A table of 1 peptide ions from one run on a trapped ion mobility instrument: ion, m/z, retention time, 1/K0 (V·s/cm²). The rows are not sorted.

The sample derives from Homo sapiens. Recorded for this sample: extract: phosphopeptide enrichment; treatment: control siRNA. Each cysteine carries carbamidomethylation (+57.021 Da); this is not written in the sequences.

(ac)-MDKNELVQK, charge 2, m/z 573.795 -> 1/K0 0.886, RT 16.8 min